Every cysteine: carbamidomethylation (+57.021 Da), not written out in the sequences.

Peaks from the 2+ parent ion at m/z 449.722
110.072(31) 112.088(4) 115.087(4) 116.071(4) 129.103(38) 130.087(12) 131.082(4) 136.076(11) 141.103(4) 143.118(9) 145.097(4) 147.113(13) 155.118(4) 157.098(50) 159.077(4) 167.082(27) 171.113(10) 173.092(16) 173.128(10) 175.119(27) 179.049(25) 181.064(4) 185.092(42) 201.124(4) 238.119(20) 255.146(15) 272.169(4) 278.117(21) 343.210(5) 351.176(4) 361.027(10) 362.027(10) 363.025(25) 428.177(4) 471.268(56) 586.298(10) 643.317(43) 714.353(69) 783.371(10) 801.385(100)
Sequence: PSAGDGAAPR
Confidence: very high, 99%
Lower-ranked matches: none close
Modifications: none
Molecular formula: C36H59N13O14
Matched intensity: 64%
Bond coverage: 8 of 9
Protein: Chronophin (PDXP, Q96GD0)
Protein positions: 133-142
Measured neutral mass: 897.429 Da
Peak labels: {"y1": 175.119, "y2": 272.169, "y3": 343.210, "y5": 471.268, "y6": 586.298, "y7": 643.317, "y8": 714.353, "y9": 801.385, "b2": 185.092, "b5": 428.177, "y2-NH3": 255.146, "y9-H2O": 783.371, "b2-H2O": 167.082, "b3-H2O": 238.119, "a2": 157.098, "int. SA-CO": 131.082, "int. SA": 159.077, "imm(R-NH3)": 112.088}

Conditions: Organism: Homo sapiens. Fragmented by HCD.